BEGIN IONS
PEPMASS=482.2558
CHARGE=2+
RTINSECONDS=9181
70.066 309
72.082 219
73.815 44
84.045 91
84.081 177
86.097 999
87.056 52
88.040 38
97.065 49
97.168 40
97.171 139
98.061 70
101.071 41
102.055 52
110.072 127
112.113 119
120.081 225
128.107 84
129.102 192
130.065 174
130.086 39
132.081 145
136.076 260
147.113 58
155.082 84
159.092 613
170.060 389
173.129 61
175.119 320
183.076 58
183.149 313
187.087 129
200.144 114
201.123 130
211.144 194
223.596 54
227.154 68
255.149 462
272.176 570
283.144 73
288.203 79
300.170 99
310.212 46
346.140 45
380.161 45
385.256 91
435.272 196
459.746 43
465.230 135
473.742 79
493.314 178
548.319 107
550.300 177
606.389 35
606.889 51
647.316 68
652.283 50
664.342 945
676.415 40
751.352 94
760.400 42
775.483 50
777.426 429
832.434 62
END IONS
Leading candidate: WLNDFIR (firm)
Formula: C46H66N12O11
Theoretical neutral mass: 962.4974 Da
Error: -0.4 ppm
Explained intensity: 47%
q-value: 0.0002
Residues whose order the peaks leave open: none
Fragment matches:
* 175.119 = y1
* 288.203 = y2
* 435.272 = y3
* 550.300 = y4
* 664.342 = y5
* 777.426 = y6
* 300.170 = b2
* 647.316 = y5-NH3
* 760.400 = y6-NH3
* 272.176 = a2
* 473.742 = parent-NH3++
* 86.097 = imm. L/I
* 87.056 = imm. N
* 88.040 = imm. D
* 120.081 = imm. F
* 159.092 = imm. W

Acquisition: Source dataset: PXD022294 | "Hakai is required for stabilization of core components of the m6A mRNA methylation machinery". Origin (species): Drosophila melanogaster. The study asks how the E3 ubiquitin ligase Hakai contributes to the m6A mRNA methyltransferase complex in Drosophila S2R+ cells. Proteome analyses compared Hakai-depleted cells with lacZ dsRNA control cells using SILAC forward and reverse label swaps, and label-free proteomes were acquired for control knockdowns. Recorded for this sample: strain: S2R+; material: cells; genotype: control knockdown (lacZ dsRNA). Digest: trypsin. Fragmentation by HCD; spectra measured on Q Exactive Plus.